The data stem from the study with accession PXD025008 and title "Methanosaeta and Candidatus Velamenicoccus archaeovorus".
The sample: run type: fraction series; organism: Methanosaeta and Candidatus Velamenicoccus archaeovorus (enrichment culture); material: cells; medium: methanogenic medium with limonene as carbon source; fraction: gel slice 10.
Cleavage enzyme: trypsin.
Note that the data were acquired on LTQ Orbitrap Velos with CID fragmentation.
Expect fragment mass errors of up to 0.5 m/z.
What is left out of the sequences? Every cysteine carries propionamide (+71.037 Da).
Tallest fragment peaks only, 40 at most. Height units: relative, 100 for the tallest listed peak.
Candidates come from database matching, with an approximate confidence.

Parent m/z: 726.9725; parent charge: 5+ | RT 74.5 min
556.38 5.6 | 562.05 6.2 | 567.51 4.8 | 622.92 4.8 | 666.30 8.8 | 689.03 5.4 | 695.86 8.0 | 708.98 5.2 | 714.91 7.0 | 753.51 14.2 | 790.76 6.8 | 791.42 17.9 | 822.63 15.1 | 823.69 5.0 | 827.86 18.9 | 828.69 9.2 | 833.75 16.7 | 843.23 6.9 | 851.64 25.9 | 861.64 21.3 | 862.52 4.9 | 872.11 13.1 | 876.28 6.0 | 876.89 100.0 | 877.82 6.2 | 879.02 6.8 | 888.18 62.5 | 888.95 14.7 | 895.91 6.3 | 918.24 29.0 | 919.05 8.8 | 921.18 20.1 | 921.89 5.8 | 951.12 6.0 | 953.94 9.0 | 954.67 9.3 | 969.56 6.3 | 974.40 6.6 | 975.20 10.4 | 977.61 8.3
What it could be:
1. KTLGKEDVVYQLATHILSEEVTHEEMFENLK (high, 90%)
Error: -0.7 ppm | Share of listed intensity explained: 30% | Bond coverage: 6 of 30 | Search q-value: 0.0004
Explained peaks:
  695.86 y17³⁺
  753.51 y12²⁺ or y19³⁺
  833.75 y21³⁺ or b15-H2O²⁺
  861.64 y14²⁺
  888.18 y22³⁺
  918.24 y15²⁺
  953.94 y24³⁺
  974.40 y16²⁺